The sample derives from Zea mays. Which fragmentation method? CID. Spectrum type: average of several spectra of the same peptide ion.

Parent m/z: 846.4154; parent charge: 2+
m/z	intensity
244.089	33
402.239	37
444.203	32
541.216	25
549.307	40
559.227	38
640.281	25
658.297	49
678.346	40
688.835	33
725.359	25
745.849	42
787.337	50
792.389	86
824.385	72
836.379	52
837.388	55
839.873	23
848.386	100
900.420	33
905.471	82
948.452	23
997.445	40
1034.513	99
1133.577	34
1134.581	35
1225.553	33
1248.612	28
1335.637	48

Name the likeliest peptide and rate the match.
#1 DGALSDVELNEFQVR (near certain)

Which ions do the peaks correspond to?
244.089 [b3], 402.239 [y3], 444.203 [b5], 541.216 [b6-H2O], 549.307 [y4], 559.227 [b6], 640.281 [b7-H2O], 658.297 [b7], 678.346 [y5], 787.337 [b8], 792.389 [y6], 900.420 [b9], 905.471 [y7], 1034.513 [y8], 1133.577 [y9], 1134.581 [y9 M+1], 1248.612 [y10], 1335.637 [y11]

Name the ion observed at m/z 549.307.
The identity of the m/z 549.307 peak is y4: the last 4 residues (FQVR), charge 1+.

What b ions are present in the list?
b3, b5, b6, b7, b8 and b9.

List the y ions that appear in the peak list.
y3, y4, y5, y6, y7, y8, y9, y10 and y11.